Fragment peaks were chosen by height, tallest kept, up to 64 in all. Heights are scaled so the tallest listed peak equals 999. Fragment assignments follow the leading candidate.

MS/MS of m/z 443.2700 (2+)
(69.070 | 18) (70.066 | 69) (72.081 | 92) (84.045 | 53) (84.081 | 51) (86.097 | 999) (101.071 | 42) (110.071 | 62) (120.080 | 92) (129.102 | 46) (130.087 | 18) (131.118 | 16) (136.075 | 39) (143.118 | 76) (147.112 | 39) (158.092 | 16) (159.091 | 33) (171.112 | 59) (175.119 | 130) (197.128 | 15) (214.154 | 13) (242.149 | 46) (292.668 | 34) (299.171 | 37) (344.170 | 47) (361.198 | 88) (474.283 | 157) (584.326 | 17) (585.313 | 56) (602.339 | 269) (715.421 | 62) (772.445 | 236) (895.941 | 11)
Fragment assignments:
y1 +R	175.119
y2 +W	361.198
y3 +I	474.283
y4 +Q	602.339
y5 +I	715.421
y6 +G	772.445
b2 +LG	171.112
y1-NH3	158.092
y2-NH3	344.170
y4-H2O	584.326
y4-NH3	585.313
a2	143.118
IQ-CO internal	214.154
IQ internal	242.149
GIQ internal	299.171
immonium Q-NH3	84.045
immonium L/I	86.097
immonium Q	101.071
immonium W	159.091
Rank 1: LGIQIWR
Confidence: firm
Modifications: none; Elemental formula: C42H68N12O9; Calculated mass: 884.5232 Da; Matched intensity: 80%; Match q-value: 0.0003; Species: Mytilus edulis; Observed mass: 884.525 Da

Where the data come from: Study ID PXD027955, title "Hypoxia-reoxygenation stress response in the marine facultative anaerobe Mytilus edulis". In terms of species, the sample is from Mytilus edulis. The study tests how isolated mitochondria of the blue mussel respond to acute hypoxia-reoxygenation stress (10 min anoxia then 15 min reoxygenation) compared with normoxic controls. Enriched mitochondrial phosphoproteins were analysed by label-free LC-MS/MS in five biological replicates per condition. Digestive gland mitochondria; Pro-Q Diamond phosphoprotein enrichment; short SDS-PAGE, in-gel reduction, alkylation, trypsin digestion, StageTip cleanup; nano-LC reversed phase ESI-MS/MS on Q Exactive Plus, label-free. Proteins were proteolysed with trypsin.